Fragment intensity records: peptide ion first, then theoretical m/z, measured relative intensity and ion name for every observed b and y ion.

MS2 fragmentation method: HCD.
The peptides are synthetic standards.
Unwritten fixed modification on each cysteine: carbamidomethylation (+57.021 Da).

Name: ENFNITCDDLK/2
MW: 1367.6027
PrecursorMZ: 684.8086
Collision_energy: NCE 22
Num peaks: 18
147.113 6 y1
244.093 20 b2
260.197 7 y2
375.224 3 y3
391.161 6 b3
489.732 1 y8(2+)
490.251 7 y4
505.204 6 b4
563.266 10 y9(2+)
618.288 12 b5
620.287 2 y10(2+)
650.281 24 y5
719.336 1 b6
751.329 100 y6
864.413 21 y7
978.456 22 y8
1109.420 1 b9
1125.525 14 y9

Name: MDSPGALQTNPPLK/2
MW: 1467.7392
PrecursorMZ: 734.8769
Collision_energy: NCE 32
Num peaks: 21
147.113 14 y1
247.075 30 b2
260.197 5 y2
334.107 14 b3
357.250 13 y3
454.302 99 y4
488.181 2 b5
559.218 3 b6
568.327 100 y11(2+)
611.843 14 y12(2+)
669.393 29 y6
672.302 3 b7
797.452 33 y7
800.361 1 b8
910.536 40 y8
981.573 15 y9
1015.451 3 b10
1038.594 32 y10
1135.647 24 y11
1222.679 6 y12
1337.706 2 y13

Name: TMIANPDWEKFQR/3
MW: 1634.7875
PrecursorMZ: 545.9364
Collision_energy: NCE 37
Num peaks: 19
175.119 29 y1
233.095 46 b2
303.178 10 y2
346.180 3 b3
354.195 12 y5(2+)
447.235 19 y6(2+)
450.246 28 y3
504.749 15 y7(2+)
553.275 100 y8(2+)
578.341 33 y4
610.296 15 y9(2+)
645.815 10 y10(2+)
702.357 5 y11(2+)
707.383 69 y5
893.463 49 y6
1008.490 22 y7
1105.542 53 y8
1219.585 6 y9
1290.623 4 y10

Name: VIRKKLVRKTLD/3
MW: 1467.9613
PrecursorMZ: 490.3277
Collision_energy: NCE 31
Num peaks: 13
134.045 60 y1
247.129 40 y2
313.229 60 b5(2+)
369.771 40 b6(2+)
497.356 60 b4
561.403 80 b9(2+)
611.927 40 b10(2+)
625.451 40 b5
628.912 40 y10(2+)
668.469 100 b11(2+)
685.454 60 y11(2+)
731.441 60 y6
844.525 40 y7

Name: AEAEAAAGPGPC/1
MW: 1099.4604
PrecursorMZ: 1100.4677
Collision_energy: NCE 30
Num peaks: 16
179.048 2 y1
201.087 5 b2
272.124 8 b3
276.101 51 y2
333.123 23 y3
401.167 3 b4
430.175 100 y4
472.204 4 b5
487.197 70 y5
543.241 7 b6
558.234 16 y6
614.278 2 b7
629.271 5 y7
671.299 4 b8
700.308 2 y8
825.374 1 b10

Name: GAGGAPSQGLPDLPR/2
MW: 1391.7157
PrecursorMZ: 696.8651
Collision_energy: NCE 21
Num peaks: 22
186.087 1 b3
243.109 5 b4
272.172 14 y2
314.146 44 b5
385.256 9 y3
411.199 3 b6
498.231 3 b7
540.296 100 y10(2+)
575.814 8 y11(2+)
597.336 54 y5
604.325 3 y12(2+)
626.289 7 b8
632.836 11 y13(2+)
683.311 2 b9
710.420 3 y6
767.441 14 y7
796.395 21 b10
895.500 3 y8
982.532 3 y9
1008.474 3 b12
1079.584 46 y10
1121.559 4 b13

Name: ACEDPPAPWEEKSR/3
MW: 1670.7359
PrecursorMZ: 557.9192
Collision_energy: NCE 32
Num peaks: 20
175.119 1 y1
232.075 14 b2
361.118 2 b3
390.246 2 y3
466.235 17 y7(2+)
476.145 3 b4
501.754 3 y8(2+)
519.289 3 y4
550.280 10 y9(2+)
573.197 2 b5
598.807 100 y10(2+)
648.331 5 y5
656.320 3 y11(2+)
720.841 2 y12(2+)
741.287 2 b7
834.410 4 y6
931.463 20 y7
1002.500 5 y8
1099.553 10 y9
1196.606 1 y10

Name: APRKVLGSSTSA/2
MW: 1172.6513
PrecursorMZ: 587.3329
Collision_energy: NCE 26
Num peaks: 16
177.087 34 y2
278.135 14 y3
365.167 7 y4
405.253 10 b8(2+)
448.769 32 b9(2+)
499.293 80 b10(2+)
509.220 9 y6
542.809 100 b11(2+)
551.814 31 y11(2+)
552.362 14 b5
622.304 8 y7
665.446 33 b6
722.467 17 b7
809.499 17 b8
896.531 23 b9
997.579 24 b10

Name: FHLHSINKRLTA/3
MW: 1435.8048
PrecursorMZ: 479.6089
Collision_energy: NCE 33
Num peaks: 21
191.103 9 y2
268.142 13 b4(2+)
285.135 100 b2
294.695 4 y5(2+)
311.658 16 b5(2+)
351.716 12 y6(2+)
368.200 4 b6(2+)
398.219 27 b3
408.259 6 y7(2+)
451.775 36 y8(2+)
460.288 19 y4
520.304 71 y9(2+)
535.278 13 b4
576.846 70 y10(2+)
588.383 28 y5
622.310 14 b5
645.375 41 y11(2+)
702.426 90 y6
815.510 19 y7
902.542 50 y8
1039.601 15 y9

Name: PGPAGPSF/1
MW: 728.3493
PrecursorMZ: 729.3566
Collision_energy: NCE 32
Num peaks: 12
155.081 38 b2
252.134 26 b3
253.118 8 y2
323.171 61 b4
350.171 43 y3
380.193 93 b5
407.193 37 y4
477.246 8 b6
478.230 6 y5
564.278 15 b7
575.282 100 y6
632.304 49 y7

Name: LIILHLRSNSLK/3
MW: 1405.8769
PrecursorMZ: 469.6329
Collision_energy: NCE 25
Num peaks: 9
147.113 2 y1
227.175 11 b2
340.259 1 b3
461.272 1 y4
477.778 7 y8(2+)
534.320 15 y9(2+)
574.351 1 b10(2+)
590.862 100 y10(2+)
647.404 17 y11(2+)

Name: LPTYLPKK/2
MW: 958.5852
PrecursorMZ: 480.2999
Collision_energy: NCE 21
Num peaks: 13
147.113 7 y1
211.144 13 b2
312.192 3 b3
372.261 7 y3
375.231 9 y6(2+)
423.758 100 y7(2+)
475.255 4 b4
485.345 5 y4
588.339 5 b5
648.408 7 y5
749.456 28 y6
813.487 5 b7
846.508 16 y7

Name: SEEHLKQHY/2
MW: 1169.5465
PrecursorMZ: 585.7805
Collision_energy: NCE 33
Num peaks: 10
217.082 50 b2
319.140 100 y2
413.222 92 y6(2+)
477.743 35 y7(2+)
483.183 74 b4
495.244 100 b8(2+)
575.294 49 y4
596.267 42 b5
688.378 47 y5
825.437 36 y6

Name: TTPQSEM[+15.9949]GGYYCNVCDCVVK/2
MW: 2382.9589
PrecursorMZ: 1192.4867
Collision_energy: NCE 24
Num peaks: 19
246.181 1 y2
505.280 2 y4
620.307 1 y5
644.289 1 b6
780.338 5 y6
791.324 1 b7
978.883 2 y16(2+)
993.449 2 y8
1068.430 2 b10
1091.439 100 y18(2+)
1141.963 1 y19(2+)
1153.480 4 y9
1231.494 1 b11
1316.543 5 y10
1479.607 1 y11
1536.628 1 y12
1593.649 3 y13
1604.636 2 b14
1740.685 2 y14